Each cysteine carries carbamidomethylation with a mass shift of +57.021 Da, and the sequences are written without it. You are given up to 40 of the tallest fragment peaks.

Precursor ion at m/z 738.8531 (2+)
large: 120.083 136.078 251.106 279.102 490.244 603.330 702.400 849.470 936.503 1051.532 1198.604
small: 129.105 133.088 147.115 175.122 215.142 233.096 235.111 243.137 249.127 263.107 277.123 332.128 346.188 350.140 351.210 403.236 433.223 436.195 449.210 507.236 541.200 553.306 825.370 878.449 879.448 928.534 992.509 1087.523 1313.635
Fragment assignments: 120.083 [imm F], 136.078 [imm Y], 175.122 [y1], 235.111 [internal-SF], 251.106 [a2], 263.107 [internal-DF], 279.102 [b2], 332.128 [internal-FDS-H2O], 346.188 [y3], 350.140 [internal-FDS], 433.223 [y4], 449.210 [internal-DSFV], 490.244 [y5], 541.200 [b4], 603.330 [y6], 702.400 [y7], 849.470 [y8], 936.503 [y9], 1051.532 [y10], 1198.604 [y11], 1313.635 [y12]
Candidates, best first:
  YDFDSFVIGSGNR (secure, 99%)
Modified residues: none; Calculated mass: 1475.6681 Da; Bonds covered: 11 of 12; Source protein: Chromosomal replication initiator protein DnaA (dnaA, A0A1D2KLJ2); Position in protein: 115-127; Organism: Brochothrix thermosphacta; Observed mass: 1475.692 Da

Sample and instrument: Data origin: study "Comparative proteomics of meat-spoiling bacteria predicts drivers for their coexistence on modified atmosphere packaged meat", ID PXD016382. The sample: material: bacterial cells; medium: meat simulation medium; time: exponential growth phase. Cleaved with trypsin. Setup: Q Exactive HF-X, HCD.